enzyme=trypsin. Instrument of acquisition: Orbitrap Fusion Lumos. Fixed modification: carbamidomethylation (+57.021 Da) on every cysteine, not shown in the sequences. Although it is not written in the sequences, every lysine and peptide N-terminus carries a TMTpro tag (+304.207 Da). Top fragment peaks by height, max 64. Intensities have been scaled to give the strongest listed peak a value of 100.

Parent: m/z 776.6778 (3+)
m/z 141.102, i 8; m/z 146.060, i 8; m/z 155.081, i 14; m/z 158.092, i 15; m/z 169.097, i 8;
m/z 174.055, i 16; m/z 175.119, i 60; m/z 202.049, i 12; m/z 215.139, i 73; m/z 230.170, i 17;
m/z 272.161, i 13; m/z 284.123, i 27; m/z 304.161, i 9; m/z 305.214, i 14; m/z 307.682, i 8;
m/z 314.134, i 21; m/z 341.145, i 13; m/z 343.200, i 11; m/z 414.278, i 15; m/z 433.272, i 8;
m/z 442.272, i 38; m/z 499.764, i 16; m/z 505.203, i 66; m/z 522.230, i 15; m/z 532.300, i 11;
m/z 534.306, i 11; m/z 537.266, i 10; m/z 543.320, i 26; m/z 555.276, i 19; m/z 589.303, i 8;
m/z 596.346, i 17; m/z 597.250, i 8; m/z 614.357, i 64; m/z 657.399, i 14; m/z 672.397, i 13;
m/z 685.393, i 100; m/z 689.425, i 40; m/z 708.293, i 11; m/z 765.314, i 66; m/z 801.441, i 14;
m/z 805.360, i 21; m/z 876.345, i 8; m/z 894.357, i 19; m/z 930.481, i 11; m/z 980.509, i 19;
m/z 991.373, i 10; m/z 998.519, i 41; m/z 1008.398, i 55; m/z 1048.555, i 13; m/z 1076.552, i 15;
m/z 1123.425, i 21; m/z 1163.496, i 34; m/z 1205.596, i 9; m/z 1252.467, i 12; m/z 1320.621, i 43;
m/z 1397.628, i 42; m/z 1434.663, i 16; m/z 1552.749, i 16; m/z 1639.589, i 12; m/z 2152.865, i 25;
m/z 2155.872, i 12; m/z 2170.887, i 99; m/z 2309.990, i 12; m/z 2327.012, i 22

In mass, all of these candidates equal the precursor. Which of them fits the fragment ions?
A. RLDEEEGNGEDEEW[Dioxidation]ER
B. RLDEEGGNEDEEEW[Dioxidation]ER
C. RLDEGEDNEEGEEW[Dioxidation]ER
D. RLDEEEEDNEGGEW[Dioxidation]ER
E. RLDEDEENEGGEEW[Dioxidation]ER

Answer D: RLDEEEEDNEGGEW[Dioxidation]ER. A count of matched b and y ions gives 7 for A, 5 for B, 5 for C, 15 for D and 7 for E.

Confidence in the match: high, 90%
Annotated peaks: 158.09 [y1-NH3+], 175.12 [y1+], 304.16 [y2+], 305.21 [cleaved tag], 505.20 [y3-NH3+], 522.23 [y3+], 672.40 [b3-NH3+], 689.43 [b3+], 708.29 [y5+], 765.31 [y6+], 801.44 [b4-NH3+], 876.35 [y7-H2O+], 894.36 [y7+], 930.48 [b5-NH3+], 991.37 [y8-NH3+], 1008.40 [y8+], 1048.56 [a6+], 1076.55 [b6+], 1123.43 [y9+], 1205.60 [b7+], 1252.47 [y10+], 1320.62 [b8+], 1434.66 [b9+], 1639.59 [y13+]